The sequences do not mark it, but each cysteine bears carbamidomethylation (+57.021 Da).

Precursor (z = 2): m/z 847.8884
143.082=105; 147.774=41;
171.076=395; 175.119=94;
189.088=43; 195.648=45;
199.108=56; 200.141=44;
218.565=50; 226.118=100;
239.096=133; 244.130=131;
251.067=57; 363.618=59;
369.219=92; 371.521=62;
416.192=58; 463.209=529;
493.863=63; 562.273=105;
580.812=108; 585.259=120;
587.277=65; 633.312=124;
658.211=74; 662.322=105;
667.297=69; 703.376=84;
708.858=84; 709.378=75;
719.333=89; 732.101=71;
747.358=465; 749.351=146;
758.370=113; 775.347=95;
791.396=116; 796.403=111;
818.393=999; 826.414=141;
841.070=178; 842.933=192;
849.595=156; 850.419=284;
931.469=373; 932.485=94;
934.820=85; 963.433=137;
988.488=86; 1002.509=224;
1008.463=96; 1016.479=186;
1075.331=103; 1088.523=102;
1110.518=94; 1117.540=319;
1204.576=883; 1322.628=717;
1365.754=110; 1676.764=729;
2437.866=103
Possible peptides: {"TGSNMSDALANAVCQR": 0.90}
Elemental formula: C65H111N23O26S2 | Calculated monoisotopic mass: 1693.7512 Da | Precursor error: +6.5 ppm | Backbone bonds with an ion: 10 of 15 | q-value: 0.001 | Protein match: LIM and senescent cell antigen-like-containing domain protein 2 (LIMS2, Q7Z4I7)
Matched peaks:
m/z 175.119: y1+ +R
m/z 463.209: y3+ +CQ
m/z 562.273: y4+ +V
m/z 633.312: y5+ +A
m/z 747.358: y6+ +N
m/z 818.393: y7+ +A
m/z 931.469: y8+ +L
m/z 1002.509: y9+ +A
m/z 1117.540: y10+ +D
m/z 1204.576: y11+ +S

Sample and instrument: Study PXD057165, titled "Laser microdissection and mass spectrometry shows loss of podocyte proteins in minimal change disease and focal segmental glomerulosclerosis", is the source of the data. Sample: Homo sapiens. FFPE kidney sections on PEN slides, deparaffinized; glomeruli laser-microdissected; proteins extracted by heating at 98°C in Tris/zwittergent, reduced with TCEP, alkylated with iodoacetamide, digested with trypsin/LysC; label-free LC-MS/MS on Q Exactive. Sample details: material: kidney glomeruli (laser-microdissected, FFPE biopsy); clinical group: minimal change disease. Protease used: trypsin. The instrument in this experiment was Q Exactive.